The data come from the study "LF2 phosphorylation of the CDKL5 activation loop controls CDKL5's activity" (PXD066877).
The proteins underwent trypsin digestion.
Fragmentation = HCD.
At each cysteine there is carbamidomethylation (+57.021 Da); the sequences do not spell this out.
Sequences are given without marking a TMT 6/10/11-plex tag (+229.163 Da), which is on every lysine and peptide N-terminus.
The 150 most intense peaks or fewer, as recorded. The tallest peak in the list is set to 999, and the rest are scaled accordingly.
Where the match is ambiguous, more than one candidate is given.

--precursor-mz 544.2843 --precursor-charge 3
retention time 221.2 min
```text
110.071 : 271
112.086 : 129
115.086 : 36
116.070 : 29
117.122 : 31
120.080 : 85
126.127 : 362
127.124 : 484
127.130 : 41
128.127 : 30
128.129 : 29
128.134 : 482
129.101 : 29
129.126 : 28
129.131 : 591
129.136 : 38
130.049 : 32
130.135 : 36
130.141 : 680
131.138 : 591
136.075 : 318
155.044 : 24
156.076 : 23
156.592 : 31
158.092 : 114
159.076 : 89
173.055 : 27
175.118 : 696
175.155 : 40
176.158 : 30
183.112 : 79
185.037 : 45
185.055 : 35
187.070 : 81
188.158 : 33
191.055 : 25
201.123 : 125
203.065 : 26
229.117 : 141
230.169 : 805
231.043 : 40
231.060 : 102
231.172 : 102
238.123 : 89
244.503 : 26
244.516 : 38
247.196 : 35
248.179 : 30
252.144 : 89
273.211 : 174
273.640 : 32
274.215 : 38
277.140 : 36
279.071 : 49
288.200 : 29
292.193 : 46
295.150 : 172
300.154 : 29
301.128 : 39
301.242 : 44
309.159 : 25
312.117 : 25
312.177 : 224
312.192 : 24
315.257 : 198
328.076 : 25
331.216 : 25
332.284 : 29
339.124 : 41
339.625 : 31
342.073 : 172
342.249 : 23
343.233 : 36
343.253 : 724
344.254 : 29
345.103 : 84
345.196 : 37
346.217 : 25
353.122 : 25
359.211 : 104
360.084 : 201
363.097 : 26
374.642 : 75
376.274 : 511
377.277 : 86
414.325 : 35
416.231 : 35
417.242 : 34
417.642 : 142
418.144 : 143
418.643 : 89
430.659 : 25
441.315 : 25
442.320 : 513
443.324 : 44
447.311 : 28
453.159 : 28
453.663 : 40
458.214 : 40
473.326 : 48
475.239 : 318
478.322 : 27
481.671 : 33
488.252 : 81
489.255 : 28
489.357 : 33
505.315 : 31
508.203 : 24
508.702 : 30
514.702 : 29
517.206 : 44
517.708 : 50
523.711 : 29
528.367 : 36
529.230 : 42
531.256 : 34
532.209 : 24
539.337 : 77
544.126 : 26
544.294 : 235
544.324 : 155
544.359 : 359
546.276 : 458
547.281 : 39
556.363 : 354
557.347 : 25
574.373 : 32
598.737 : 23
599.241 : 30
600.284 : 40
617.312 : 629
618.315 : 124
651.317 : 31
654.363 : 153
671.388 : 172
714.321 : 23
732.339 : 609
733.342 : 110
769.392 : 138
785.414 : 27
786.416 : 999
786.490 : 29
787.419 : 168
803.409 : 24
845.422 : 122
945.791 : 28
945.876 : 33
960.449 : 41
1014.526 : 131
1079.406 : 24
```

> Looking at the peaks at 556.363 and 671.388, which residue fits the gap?
Gap: 115.025 | Match: aspartate (D) | Residue mass: 115.027

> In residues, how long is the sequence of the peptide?
The peptide has 12 residues.

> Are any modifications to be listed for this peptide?
Negative.

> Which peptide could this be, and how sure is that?
IVNDDLDAAYHR
Confidence: confident
Competing matches: n/a

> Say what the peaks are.
786.416 b5 | 230.169 cleaved tag | 343.253 b1 | 175.118 y1 | 130.141 reporter ion | 617.312 y5 | 732.339 y6 | 129.131 reporter ion | 131.138 reporter ion | 442.320 b2 | 127.124 reporter ion | 128.134 reporter ion | 546.276 y4 | 126.127 reporter ion | 556.363 b3 | 136.075 imm Y | 475.239 y3 | 110.071 imm H | 312.177 y2 | 315.257 a1 | 295.150 y2-NH3 | 671.388 b4 | 787.419 b5 13C | 654.363 b4-NH3 | 229.117 int DL | 769.392 b5-NH3 | 1014.526 b7 | 112.086 imm R-NH3 | 201.123 int DL-CO | 618.315 y5 13C | 845.422 y7 | 158.092 y1-NH3 | 733.342 y6 13C | 231.060 int DD | 231.172 cleaved tag 13C | 159.076 int DA-CO | 238.123 y3(2+) | 345.103 int NDD | 187.070 int DA | 539.337 b3-NH3 | 443.324 b2 13C | 127.130 reporter ion | 960.449 y8 | 458.214 y3-NH3 | 600.284 y5-NH3 | 547.281 y4 13C | 301.128 int YH | 129.136 reporter ion | 528.367 a3 | 130.135 reporter ion | 414.325 a2 | 273.640 y4(2+) | 156.592 y2(2+) | 128.127 reporter ion | 300.154 int LDA | 128.129 reporter ion | 344.254 b1 13C | 129.126 reporter ion | 203.065 int DD-CO | 309.159 y5(2+) | 714.321 y6-H2O

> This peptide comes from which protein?
Guanylate kinase 1 (CHLRE_08g377350v5, A0A2K3DHS7), residues 925 to 936.